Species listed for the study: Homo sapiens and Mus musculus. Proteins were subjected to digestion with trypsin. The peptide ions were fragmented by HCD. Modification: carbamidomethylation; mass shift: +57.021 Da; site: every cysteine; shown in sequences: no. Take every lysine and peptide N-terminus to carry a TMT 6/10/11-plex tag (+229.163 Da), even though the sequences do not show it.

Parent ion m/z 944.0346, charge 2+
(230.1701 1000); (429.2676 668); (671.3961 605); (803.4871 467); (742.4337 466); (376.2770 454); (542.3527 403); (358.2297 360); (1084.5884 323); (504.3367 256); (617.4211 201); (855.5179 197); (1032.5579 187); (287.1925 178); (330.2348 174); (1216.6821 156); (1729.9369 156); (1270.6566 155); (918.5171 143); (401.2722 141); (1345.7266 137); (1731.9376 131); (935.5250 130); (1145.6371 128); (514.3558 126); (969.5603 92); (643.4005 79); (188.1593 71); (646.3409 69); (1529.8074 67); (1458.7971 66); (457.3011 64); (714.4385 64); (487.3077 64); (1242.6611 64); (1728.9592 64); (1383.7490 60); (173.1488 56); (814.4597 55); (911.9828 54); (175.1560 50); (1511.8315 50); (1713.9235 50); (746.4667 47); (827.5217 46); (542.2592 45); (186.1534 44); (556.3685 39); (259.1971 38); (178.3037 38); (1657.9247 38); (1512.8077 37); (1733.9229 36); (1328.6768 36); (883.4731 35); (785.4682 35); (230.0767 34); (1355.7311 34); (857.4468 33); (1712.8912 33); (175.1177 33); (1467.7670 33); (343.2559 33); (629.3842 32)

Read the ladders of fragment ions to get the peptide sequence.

The neutral mass is 1886.055 Da for the 2+ precursor at m/z 944.0346.

The y series goes from the C-terminus, and its starting value is water plus a proton (19.018):
y1 376.2770: +357.2592 = K(+229.16)
y2 504.3367: +128.0597 = Q
y3 617.4211: +113.0844 = L/I
y4 746.4667: +129.0456 = E
y5 803.4871: +57.0204 = G
y6 918.5171: +115.0300 = D
y7 1032.5579: +114.0408 = N
y8 1145.6371: +113.0792 = L/I
y9 1216.6821: +71.0450 = A
y10 1345.7266: +129.0445 = E
y11 1458.7971: +113.0705 = L/I
Step from the last y ion to MH+: 428.26 = tentatively A + Q, after taking off the terminal +229.16, order unknown

b series read N-terminus first; origin at a proton (1.007):
b1 287.1925: +286.1852 = G with the terminal +229.16
b2 358.2297: +71.0372 = A
b3 429.2676: +71.0379 = A
b4 542.3527: +113.0851 = L/I
b5 671.3961: +129.0434 = E
b6 742.4337: +71.0376 = A
b7 855.5179: +113.0842 = L/I
b8 969.5603: +114.0424 = N
b9 1084.5884: +115.0281 = D
b? 1270.6566: +186.0682 = tentatively W, or A + D, or E + G, order unknown
b? 1383.7490: +113.0924 = L/I
Last b -> MH+ - H2O (whole peptide): 485.30 = tentatively K(+229.16) + Q, order unknown

This spectrum was matched to GAAIEALNDGELQK, which has a computed mass of 1886.051 Da. The masses do not tell L from I, so that choice is not read from the ladders.

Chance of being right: 0.99
Fragment matches:
m/z 230.0767: int ND
m/z 230.1701: intact tag
m/z 259.1971: a1
m/z 287.1925: b1
m/z 330.2348: a2
m/z 358.2297: b2
m/z 376.2770: y1
m/z 401.2722: a3
m/z 429.2676: b3
m/z 487.3077: y2-NH3
m/z 504.3367: y2
m/z 514.3558: a4
m/z 542.3527: b4
m/z 617.4211: y3
m/z 643.4005: a5
m/z 671.3961: b5
m/z 714.4385: a6
m/z 742.4337: b6
m/z 746.4667: y4
m/z 785.4682: y5-H2O
m/z 803.4871: y5
m/z 827.5217: a7
m/z 855.5179: b7
m/z 918.5171: y6
m/z 935.5250: parent-NH3 2+
m/z 969.5603: b8
m/z 1032.5579: y7
m/z 1084.5884: b9
m/z 1145.6371: y8
m/z 1216.6821: y9
m/z 1242.6611: a11
m/z 1270.6566: b11
m/z 1345.7266: y10
m/z 1383.7490: b12
m/z 1458.7971: y11
m/z 1511.8315: y12-H2O
m/z 1512.8077: y12-NH3